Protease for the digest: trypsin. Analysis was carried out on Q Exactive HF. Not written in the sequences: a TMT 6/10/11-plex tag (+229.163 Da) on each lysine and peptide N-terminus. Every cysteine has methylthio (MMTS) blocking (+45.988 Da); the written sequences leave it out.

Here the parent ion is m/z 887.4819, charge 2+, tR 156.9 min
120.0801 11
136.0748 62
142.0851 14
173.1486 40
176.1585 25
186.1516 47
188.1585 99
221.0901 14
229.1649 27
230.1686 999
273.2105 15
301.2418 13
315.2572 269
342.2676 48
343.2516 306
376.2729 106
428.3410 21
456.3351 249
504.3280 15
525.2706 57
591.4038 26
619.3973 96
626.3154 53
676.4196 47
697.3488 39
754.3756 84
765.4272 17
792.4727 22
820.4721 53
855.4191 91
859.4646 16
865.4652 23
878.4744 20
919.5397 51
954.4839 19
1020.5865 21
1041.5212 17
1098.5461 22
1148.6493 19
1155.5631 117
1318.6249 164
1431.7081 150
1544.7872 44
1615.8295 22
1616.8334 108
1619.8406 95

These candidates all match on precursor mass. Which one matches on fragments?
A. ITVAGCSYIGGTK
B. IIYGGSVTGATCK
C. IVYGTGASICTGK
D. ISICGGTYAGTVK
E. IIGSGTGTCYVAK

Candidate B. The b and y ion matches total 3 for A, 20 for B, 5 for C, 3 for D and 5 for E.

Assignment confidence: 99%
Fragment annotation: 136.07 [imm. Y], 221.09 [internal YG], 230.17 [intact tag], 315.26 [a1], 343.25 [b1], 376.27 [y1], 428.34 [a2], 456.34 [b2], 525.27 [y2], 591.40 [a3], 619.40 [b3], 626.32 [y3], 676.42 [b4], 697.35 [y4], 754.38 [y5], 792.47 [a6], 820.47 [b6], 855.42 [y6], 878.47 [prec-H2O++], 919.54 [b7], 954.48 [y7], 1020.59 [b8], 1041.52 [y8], 1098.55 [y9], 1148.65 [b10], 1155.56 [y10], 1318.62 [y11], 1431.71 [y12]